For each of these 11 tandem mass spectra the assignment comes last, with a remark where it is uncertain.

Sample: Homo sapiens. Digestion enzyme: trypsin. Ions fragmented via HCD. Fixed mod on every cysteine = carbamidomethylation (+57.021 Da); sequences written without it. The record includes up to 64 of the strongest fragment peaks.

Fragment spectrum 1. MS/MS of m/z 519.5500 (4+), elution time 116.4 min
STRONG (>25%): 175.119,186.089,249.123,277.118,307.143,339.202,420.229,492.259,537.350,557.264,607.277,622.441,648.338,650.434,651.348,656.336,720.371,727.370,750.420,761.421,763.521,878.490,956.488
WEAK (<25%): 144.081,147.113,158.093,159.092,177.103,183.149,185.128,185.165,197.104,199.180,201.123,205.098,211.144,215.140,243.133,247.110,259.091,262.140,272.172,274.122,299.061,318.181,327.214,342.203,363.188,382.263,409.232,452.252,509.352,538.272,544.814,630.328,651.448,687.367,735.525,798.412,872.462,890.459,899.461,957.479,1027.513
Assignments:
y1: 147.113
y2: 262.140
y3: 363.188
y5: 557.264
y6: 656.336
y7: 727.370
y8: 798.412
y9: 899.461
y10: 956.488
y11: 1027.513
b3: 327.214
b5: 537.350
b6: 650.434
b7: 763.521
b7^2: 382.263
b2-17: 197.104
a6: 622.441
a7: 735.525
Peptide: GRLPLLLVANAGTAAVGHTDK at M+1
Conf.: 0.85
Modified residues: none
Chemical formula: C91H156N28O27
Monoisotopic mass: 2073.1695 Da
Order not shown by the fragments: G1-L3, P4-L5, V8-N10, G17-H18

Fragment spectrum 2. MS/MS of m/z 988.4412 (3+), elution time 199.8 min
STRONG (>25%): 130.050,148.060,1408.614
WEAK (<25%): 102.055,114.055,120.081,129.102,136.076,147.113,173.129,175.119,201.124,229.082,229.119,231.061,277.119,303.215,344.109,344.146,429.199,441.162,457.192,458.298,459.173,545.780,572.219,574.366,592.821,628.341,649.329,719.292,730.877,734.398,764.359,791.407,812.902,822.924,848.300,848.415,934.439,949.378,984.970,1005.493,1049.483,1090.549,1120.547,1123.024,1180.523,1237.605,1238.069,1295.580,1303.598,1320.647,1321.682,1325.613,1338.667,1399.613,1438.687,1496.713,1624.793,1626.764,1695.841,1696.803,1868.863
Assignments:
y1: 147.113
y2: 303.215
y5: 574.366
y6: 734.398
y9: 1090.549
y9^2: 545.780
y10: 1237.605
y11: 1338.667
y13: 1496.713
y15: 1624.793
y15^2: 812.902
y16: 1695.841
y16^2: 848.415
y18^2: 934.439
y19^2: 984.970
y20^2: 1049.483
y21^2: 1123.024
y22^2: 1180.523
y1-18: 129.102
y11-18: 1320.647
b7-18: 848.300
internal DDL: 344.146
internal DDLD: 459.173
Imm-E: 102.055
Imm-F: 120.081
Peptide: [Acetyl]-M[Oxidation]ADDLDFETGDAGASATFPMQCSALRK
Conf.: 0.90
Modified residues: acetylation on the N-terminus and oxidation on M1
Chemical formula: C123H191N33O46S3
Monoisotopic mass: 2962.2783 Da
Order not shown by the fragments: M1-L5, G10-D11, G13-A14, S15-A16, P19-Q21, S23-L25

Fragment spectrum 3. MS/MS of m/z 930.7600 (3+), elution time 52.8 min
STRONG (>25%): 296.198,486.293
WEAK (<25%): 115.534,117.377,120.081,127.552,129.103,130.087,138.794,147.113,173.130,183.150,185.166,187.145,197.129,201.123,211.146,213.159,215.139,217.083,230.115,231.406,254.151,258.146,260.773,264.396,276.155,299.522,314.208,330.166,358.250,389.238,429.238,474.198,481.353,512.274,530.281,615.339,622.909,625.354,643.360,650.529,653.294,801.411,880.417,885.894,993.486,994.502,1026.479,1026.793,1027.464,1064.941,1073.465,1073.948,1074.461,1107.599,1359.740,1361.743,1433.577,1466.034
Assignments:
y1: 147.113
y2: 276.155
y3: 389.238
y4: 486.293
y5: 615.339
y6: 801.411
y11: 1433.577
y18^2: 1074.461
b2: 215.139
b3: 314.208
b6: 643.360
y1-18: 129.103
y1-17: 130.087
y2-18: 258.146
b2-18: 197.129
b3-18: 296.198
b6-18: 625.354
a2: 187.145
internal TV-28: 173.130
internal PI-28: 183.150
internal VI-28: 185.166
internal TV: 201.123
internal PI: 211.146
internal VI: 213.159
internal DT: 217.083
internal IDT: 330.166
internal TVID: 429.238
internal PGFGD: 474.198
Imm-F: 120.081
Peptide: LTVIDTPGFGDQIN[Deamidated]NENCWEPIEK
Conf.: 0.30
Runners-up: LTVIDTPGFGDQINN[Deamidated]ENCWEPIEK (prob. 0.30); LTVIDTPGFGDQINNEN[Deamidated]CWEPIEK (prob. 0.25)
The peaks do not settle the modification site.
Protein match: Neuronal-specific septin-3 (SEPTIN3, Q9UH03)

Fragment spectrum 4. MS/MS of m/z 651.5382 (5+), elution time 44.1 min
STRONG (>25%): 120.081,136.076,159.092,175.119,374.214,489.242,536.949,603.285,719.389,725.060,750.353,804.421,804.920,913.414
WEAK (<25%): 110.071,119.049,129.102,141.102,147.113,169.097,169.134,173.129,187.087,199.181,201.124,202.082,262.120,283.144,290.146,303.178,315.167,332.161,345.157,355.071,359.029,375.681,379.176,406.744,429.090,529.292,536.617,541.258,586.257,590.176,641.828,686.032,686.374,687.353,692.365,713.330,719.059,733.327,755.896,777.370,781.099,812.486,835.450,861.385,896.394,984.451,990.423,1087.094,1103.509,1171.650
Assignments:
y1: 175.119
y2: 303.178
y3: 374.214
y4: 489.242
y5: 603.285
y6: 750.353
y6^2: 375.681
y7: 913.414
y8: 984.451
y9^2: 541.258
b20^2: 1087.094
b20^3: 725.060
b22^3: 781.099
b23^3: 835.450
y5-17: 586.257
y6-17: 733.327
y7-17: 896.394
internal PA-28: 141.102
internal PA: 169.097
internal VT-28: 173.129
internal VT: 201.124
internal FN: 262.120
internal PAY: 332.161
Imm-H: 110.071
Imm-F: 120.081
Imm-Y: 136.076
Peptide: M[Oxidation]KETAEAYLGKKVTHAVVTVPAYFNDAQR
Conf.: 0.90
Modified residues: oxidation on M1
Chemical formula: C145H229N39O44S
Monoisotopic mass: 3252.6601 Da
Protein match: Endoplasmic reticulum chaperone BiP (HSPA5, P11021)
Order not shown by the fragments: M1-V20

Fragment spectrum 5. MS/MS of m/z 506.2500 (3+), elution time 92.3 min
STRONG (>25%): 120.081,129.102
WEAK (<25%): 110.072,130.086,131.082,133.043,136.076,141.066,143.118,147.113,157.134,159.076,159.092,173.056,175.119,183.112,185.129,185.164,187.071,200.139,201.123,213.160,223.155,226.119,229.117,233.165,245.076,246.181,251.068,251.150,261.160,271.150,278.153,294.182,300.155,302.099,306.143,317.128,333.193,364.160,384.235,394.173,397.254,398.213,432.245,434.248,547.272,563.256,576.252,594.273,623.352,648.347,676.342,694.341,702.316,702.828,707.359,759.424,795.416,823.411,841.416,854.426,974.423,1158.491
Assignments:
y1: 147.113
y2: 246.181
y4: 432.245
y5: 547.272
y6: 694.341
y7: 841.416
b3: 384.235
b5: 676.342
b6: 823.411
y1-18: 129.102
y1-17: 130.086
b9-17^2: 563.256
a2: 200.139
a5: 648.347
a6: 795.416
internal GE-28: 159.076
internal DG: 173.056
internal GE: 187.071
internal EV-28: 201.123
internal EV: 229.117
internal NR: 271.150
internal DGE: 302.099
Imm-F: 120.081
Imm-Y: 136.076
Peptide: LNRYEFFDGEVK
Conf.: 0.99
Modified residues: none
Chemical formula: C70H101N17O21
Monoisotopic mass: 1515.7358 Da
Protein match: Chloride anion exchanger (SLC26A3, P40879)
Order not shown by the fragments: L1-R3, Y4-E5, G9-E10

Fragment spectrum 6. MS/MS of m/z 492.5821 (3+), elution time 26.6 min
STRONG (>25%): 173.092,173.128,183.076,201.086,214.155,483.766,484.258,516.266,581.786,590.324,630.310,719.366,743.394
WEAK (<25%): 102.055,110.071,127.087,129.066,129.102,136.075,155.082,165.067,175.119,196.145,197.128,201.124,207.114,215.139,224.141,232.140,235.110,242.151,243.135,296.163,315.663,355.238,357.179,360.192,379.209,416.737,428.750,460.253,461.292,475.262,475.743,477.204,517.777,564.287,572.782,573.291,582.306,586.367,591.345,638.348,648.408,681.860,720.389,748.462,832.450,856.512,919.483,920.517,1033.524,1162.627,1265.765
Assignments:
y1: 175.119
y2: 232.140
y5: 590.324
y6: 719.366
y6^2: 360.192
y7: 832.450
y8: 919.483
y9: 1033.524
y10^2: 581.786
b2: 201.086
y5-17: 573.291
y10-18^2: 572.782
b2-18: 183.076
b3-18: 296.163
a2: 173.092
internal LEN: 357.179
Imm-E: 102.055
Peptide: [Acetyl]-ASLENSLEETKGR
Conf.: 0.99
Modified residues: acetylation on the N-terminus
Chemical formula: C60H102N18O25
Monoisotopic mass: 1474.7264 Da
Order not shown by the fragments: A1-S2, E9-K11

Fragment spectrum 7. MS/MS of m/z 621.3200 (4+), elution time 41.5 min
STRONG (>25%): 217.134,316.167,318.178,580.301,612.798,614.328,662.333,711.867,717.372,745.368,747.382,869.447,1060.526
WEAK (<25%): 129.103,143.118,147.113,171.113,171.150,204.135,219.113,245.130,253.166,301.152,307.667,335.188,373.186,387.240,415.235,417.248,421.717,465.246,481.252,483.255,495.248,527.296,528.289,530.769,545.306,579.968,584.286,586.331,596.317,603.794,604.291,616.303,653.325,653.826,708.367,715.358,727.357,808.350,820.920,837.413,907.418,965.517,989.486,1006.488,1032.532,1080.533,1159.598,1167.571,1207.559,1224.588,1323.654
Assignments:
y1: 147.113
y2: 204.135
y3: 318.178
y4: 417.248
y5: 545.306
y6: 708.367
y7: 837.413
y8: 965.517
y8^2: 483.255
y9: 1080.533
y10: 1167.571
y10^2: 584.286
y11: 1224.588
y11^2: 612.798
y12: 1323.654
y12^2: 662.333
y13^2: 711.867
y14^2: 747.382
y15^2: 820.920
y16^2: 869.447
y16^3: 579.968
b4: 527.296
b5: 614.328
b5^2: 307.667
b6: 745.368
b6^2: 373.186
b7^2: 421.717
b8: 989.486
b8^2: 495.248
b9: 1060.526
b9^2: 530.769
b10: 1159.598
b10^2: 580.301
y1-18: 129.103
y3-17: 301.152
y11-17: 1207.559
y11-18^2: 603.794
y11-17^2: 604.291
y12-18^2: 653.325
y12-17^2: 653.826
b2-17: 253.166
b5-18: 596.317
b6-18: 727.357
a5: 586.331
a6: 717.372
a9: 1032.532
internal AV-28: 143.118
internal AV: 171.113
internal PF-28: 217.134
internal FA: 219.113
internal PF: 245.130
internal PFA: 316.167
internal PFAV: 415.235
Peptide: IRQESMPFAVVGSDKEYQVNGK
Conf.: 0.99
Modified residues: none
Chemical formula: C108H172N30O35S
Monoisotopic mass: 2481.2322 Da
Protein match: Neuronal-specific septin-3 (SEPTIN3, Q9UH03)
Order not shown by the fragments: I1-E4

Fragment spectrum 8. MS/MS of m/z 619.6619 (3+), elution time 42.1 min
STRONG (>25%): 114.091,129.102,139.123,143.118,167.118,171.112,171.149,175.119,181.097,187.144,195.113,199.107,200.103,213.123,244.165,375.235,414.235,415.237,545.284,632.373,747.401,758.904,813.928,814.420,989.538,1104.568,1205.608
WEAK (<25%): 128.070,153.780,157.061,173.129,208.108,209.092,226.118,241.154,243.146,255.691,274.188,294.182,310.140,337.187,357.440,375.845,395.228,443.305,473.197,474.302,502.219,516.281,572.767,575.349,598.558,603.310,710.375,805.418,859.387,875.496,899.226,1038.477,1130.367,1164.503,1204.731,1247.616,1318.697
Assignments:
y1: 175.119
y2: 274.188
y3: 375.235
y4: 474.302
y5: 575.349
y6: 632.373
y7: 747.401
y8: 875.496
y9: 989.538
y10: 1104.568
y11: 1205.608
y11^2: 603.310
y12: 1318.697
y13^2: 710.375
y14^2: 758.904
b2: 213.123
y15-18^2: 813.928
y15-17^2: 814.420
b2-18: 195.113
a1: 114.091
internal PT-28: 171.112
internal PT-18: 181.097
internal PT: 199.107
internal AQ: 200.103
internal QP: 226.118
internal NK: 243.146
internal DNKD: 473.197
Peptide: [Acetyl]-VAQPTITDNKDGTVTVR
Conf.: 0.99
Modified residues: acetylation on the N-terminus
Chemical formula: C78H133N23O29
Monoisotopic mass: 1855.9640 Da
Protein match: Filamin-A (FLNA, P21333)
Order not shown by the fragments: V1-A2

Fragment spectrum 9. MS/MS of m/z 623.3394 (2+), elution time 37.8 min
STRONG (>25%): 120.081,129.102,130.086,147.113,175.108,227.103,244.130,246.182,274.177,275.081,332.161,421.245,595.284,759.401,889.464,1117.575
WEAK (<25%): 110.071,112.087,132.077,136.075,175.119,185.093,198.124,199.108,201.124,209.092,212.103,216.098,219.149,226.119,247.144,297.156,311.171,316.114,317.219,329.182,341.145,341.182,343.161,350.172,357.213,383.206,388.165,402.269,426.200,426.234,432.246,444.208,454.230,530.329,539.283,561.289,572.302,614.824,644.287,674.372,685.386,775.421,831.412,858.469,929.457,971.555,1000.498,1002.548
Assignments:
y1: 147.113
y2: 246.182
y3: 317.219
y4: 432.246
y5: 561.289
y6: 674.372
y7: 775.421
y8: 889.464
y9: 1002.548
y10: 1117.575
b2: 244.130
b3: 357.213
b5: 572.302
b6: 685.386
b8: 929.457
b9: 1000.498
y1-18: 129.102
y1-17: 130.086
b2-18: 226.119
b2-17: 227.103
b4-17: 454.230
prec-17^2: 614.824
internal NT: 216.098
internal INT-18: 311.171
internal EDA: 316.114
internal INT: 329.182
internal DIN: 343.161
internal DINT: 444.208
Peptide: KDINTIEDAVK
Conf.: 0.99
Modified residues: none
Chemical formula: C53H92N14O20
Monoisotopic mass: 1244.6612 Da
Protein match: NAD-dependent protein deacetylase sirtuin-1 (SIRT1, Q96EB6)
Order not shown by the fragments: none

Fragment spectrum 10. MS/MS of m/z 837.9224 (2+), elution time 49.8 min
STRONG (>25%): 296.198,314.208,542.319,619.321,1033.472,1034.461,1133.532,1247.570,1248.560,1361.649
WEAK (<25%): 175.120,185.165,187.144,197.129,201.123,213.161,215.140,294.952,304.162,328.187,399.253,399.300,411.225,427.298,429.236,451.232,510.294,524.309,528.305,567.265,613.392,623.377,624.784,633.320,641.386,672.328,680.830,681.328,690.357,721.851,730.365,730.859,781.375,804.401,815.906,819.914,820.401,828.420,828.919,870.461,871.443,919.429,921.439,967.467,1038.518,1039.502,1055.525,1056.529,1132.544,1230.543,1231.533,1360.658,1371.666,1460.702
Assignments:
y1: 175.120
y2: 304.162
y3: 451.232
y5: 619.321
y6: 690.357
y7: 804.401
y8: 919.429
y9: 1034.461
y10: 1133.532
y10^2: 567.265
y11: 1248.560
y11^2: 624.784
y12: 1361.649
y12^2: 681.328
y13: 1460.702
y13^2: 730.859
y14^2: 781.375
b2: 215.140
b3: 314.208
b4: 427.298
b5: 542.319
b6: 641.386
b8: 871.443
b10: 1056.529
b13: 1371.666
y11-18: 1230.543
y11-17: 1231.533
y13-18^2: 721.851
b2-18: 197.129
b3-18: 296.198
b5-18: 524.309
b6-18: 623.377
b9-18: 967.467
b10-18: 1038.518
b10-17: 1039.502
a2: 187.144
a4: 399.300
a6: 613.392
prec-18^2: 828.919
internal VL-28: 185.165
internal TV: 201.123
internal VL: 213.161
internal VLD: 328.187
internal TVLD: 429.236
Peptide: ITVLDVN[Deamidated]DNAPAFER
Conf.: 0.99
Modified residues: deamidation on N7
Chemical formula: C73H115N19O26
Monoisotopic mass: 1673.8261 Da
Protein match: Protocadherin alpha-3 (PCDHA3, Q9Y5H8)
Order not shown by the fragments: P11-A12

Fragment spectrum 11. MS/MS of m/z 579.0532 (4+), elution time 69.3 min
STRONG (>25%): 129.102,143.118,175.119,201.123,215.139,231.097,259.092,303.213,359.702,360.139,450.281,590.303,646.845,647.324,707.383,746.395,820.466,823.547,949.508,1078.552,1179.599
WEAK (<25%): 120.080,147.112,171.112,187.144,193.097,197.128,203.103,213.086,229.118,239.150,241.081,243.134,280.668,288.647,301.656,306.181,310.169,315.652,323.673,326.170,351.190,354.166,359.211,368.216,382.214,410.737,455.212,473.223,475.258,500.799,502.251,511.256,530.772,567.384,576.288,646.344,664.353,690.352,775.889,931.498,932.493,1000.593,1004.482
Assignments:
y1: 175.119
y2: 303.213
y3: 450.281
y5: 707.383
y6: 820.466
y6^2: 410.737
y7: 949.508
y7^2: 475.258
y8: 1078.552
y9: 1179.599
y9^2: 590.303
y10^2: 646.845
y12^2: 775.889
b6: 664.353
b7^2: 382.214
b9^2: 511.256
y5-17: 690.352
y7-18: 931.498
y8-18^2: 530.772
b2-18: 239.150
b2-18^2: 120.080
b5-17: 576.288
b5-17^2: 288.647
b6-18: 646.344
b6-17: 647.324
b6-18^2: 323.673
b7-17: 746.395
b9-17: 1004.482
b9-18^2: 502.251
internal AV-28: 143.118
internal AV: 171.112
internal LT-28: 187.144
internal LT-18: 197.128
internal VE-28: 201.123
internal TE-28: 203.103
internal TE-18: 213.086
internal LT: 215.139
internal VE: 229.118
internal TE: 231.097
internal EE-18: 241.081
internal EL: 243.134
internal EE: 259.092
internal TEQ[Deamidated]: 360.139
internal EELT: 473.223
y7-18 M+1: 932.493
Peptide: QKHAQAVEELTEQ[Deamidated]LEQFKR
Conf.: 0.99
Modified residues: deamidation on Q13
Chemical formula: C100H161N29O34
Monoisotopic mass: 2312.1761 Da
Protein match: Myosin-11 (MYH11, P35749)
Order not shown by the fragments: Q1-A6, E15-Q16